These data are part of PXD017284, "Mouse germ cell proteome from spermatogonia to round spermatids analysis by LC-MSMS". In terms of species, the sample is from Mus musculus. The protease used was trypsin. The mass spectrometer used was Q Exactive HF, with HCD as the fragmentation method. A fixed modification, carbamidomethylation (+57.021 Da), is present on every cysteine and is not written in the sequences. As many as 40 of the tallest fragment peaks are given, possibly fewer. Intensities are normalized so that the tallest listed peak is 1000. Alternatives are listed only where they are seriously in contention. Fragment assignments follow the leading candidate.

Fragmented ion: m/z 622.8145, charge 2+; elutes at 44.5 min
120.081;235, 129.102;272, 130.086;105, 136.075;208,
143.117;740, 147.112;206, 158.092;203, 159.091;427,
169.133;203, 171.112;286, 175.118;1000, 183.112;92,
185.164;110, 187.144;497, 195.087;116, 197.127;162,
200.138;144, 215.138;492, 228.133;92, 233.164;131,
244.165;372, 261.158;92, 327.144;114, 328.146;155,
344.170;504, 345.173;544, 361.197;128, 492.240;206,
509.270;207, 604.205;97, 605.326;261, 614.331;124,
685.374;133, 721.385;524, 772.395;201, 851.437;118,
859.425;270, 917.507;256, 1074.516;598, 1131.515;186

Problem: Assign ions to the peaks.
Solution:
y1 175.12
a2 143.12
y10 1074.52
b2 171.11
y7 859.43
imm Y 136.08
y1-NH3 158.09
y6 772.40
a3 200.14
y4 614.33
b3 228.13

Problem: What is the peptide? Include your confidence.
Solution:
1. GIGGTSSAYYLR - confident, 99%

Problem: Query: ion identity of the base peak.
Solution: mz=175.118; ion=y1; description=the last residue (R), charge 1+

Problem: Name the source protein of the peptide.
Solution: Prenylcysteine oxidase 1 (Pcyox1, Q9CQF9), residues 43 to 54.

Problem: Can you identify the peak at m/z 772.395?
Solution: The ion y6 accounts for m/z 772.395: the last 6 residues (SAYYLR), charge 1+.